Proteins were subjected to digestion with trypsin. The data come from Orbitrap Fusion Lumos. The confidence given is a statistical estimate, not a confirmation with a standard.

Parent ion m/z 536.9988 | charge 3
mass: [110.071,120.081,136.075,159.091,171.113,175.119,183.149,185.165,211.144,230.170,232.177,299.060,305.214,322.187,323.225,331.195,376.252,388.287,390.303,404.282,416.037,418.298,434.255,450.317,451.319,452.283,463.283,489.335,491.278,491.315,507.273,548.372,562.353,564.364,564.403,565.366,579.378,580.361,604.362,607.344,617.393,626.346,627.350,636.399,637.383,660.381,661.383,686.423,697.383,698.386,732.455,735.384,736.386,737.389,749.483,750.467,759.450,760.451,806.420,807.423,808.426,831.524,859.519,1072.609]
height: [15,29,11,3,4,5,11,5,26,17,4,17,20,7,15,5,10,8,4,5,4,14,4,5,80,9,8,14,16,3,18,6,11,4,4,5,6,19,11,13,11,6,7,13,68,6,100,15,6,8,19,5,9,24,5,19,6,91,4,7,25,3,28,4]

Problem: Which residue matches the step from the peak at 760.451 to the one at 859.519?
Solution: The two peaks differ by 99.068; this matches valine (V), residue mass 99.068.

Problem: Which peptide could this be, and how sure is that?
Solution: [TMTpro]-GELGVVLGEK[TMTpro] - 0.99

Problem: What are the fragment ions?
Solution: [(171.113, "internal-LG"), (305.214, "intact tag"), (451.319, "y1"), (463.283, "a2"), (491.278, "b2"), (562.353, "y2-H2O"), (580.361, "y2"), (604.362, "b3"), (637.383, "y3"), (661.383, "b4"), (732.455, "y4-H2O"), (750.467, "y4"), (760.451, "b5"), (831.524, "y5-H2O"), (859.519, "b6")]